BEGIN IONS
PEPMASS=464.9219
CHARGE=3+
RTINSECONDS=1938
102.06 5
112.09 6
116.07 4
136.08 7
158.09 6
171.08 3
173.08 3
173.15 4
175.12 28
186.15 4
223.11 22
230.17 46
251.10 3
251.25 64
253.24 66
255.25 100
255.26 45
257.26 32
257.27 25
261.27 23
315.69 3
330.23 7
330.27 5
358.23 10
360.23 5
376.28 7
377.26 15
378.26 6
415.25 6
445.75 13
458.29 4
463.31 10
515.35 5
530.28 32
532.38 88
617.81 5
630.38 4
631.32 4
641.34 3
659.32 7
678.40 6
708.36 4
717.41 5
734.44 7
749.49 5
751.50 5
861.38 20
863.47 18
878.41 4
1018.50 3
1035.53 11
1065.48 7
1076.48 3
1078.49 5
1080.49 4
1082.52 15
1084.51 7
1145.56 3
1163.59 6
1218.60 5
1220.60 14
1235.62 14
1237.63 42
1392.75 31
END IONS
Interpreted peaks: {"y1+ +R": 175.12, "y2+ +K[+229.1629]": 532.38, "y4+ +SD": 734.44, "y5+ +E": 863.47, "y7+ +GD": 1035.53, "b1+ +[+229.1629]-Q": 358.23, "b2+ +G": 415.25, "b3+ +D": 530.28, "b4+ +E": 659.32, "b6+ +SD": 861.38, "y1-NH3+": 158.09, "y2-NH3+": 515.35, "y3-NH3+": 630.38, "y3-NH3++": 315.69, "y4-NH3+": 717.41, "y7-NH3+": 1018.50, "a1+": 330.23, "a4+": 631.32, "prec+": 1392.75, "imm. E": 102.06, "imm. R-NH3": 112.09, "intact tag": 230.17}
Likeliest peptide: [+229.1629]-QGDESDK[+229.1629]R
Probability: 0.99
Not ruled out: none found
Modified residues: a TMT 6/10/11-plex tag on the N-terminus and a TMT 6/10/11-plex tag on K7
Bond coverage: 6 of 7
Neutral mass: 1391.744 Da

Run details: The sample derives from Cyprinodon variegatus. Recorded for this sample: run type: fraction series; material: liver; sex: male; TMT mix: 5 ethinyl estradiol 100 ng/L pools and 5 solvent control (DMSO) pools; time: 7 days exposure. Proteolytic enzyme: trypsin. The mass spectrometer used for acquisition was LTQ Orbitrap Elite.